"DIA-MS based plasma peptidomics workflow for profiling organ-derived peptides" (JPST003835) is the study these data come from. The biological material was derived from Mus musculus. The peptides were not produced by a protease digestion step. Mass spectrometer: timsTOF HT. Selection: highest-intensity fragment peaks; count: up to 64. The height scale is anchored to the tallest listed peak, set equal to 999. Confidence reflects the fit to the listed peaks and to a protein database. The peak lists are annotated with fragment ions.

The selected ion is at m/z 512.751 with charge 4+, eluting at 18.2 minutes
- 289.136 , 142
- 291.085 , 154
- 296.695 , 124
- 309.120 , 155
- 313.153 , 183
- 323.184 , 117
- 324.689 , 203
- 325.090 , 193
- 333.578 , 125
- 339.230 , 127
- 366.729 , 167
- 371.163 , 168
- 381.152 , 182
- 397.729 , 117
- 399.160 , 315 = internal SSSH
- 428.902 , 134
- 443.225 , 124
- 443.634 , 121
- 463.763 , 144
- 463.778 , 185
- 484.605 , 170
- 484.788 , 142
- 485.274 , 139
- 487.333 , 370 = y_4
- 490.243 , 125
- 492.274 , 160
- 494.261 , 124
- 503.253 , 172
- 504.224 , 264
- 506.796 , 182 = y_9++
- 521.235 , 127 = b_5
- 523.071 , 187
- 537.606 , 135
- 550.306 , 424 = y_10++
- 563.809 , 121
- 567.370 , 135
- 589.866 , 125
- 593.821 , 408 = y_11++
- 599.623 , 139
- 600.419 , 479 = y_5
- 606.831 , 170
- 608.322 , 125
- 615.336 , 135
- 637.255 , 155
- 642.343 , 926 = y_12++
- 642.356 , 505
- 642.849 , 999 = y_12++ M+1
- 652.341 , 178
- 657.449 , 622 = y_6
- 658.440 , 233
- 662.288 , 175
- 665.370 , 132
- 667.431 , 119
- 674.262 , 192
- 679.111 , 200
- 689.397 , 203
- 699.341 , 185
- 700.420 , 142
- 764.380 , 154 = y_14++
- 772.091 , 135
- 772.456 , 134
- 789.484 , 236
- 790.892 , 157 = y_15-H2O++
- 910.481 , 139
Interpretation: FSQSAEDPSSSHMGIKIRA
Certainty: 90%
Mods: none
Elemental formula: C86H138N26O30S
Intensity explained: 38%
Backbone bonds with an ion: 8 of 18
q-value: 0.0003
Observed mass: 2046.975 Da
Order not shown by the fragments: F1-A5, E6-D7, S11-M13, K16-A19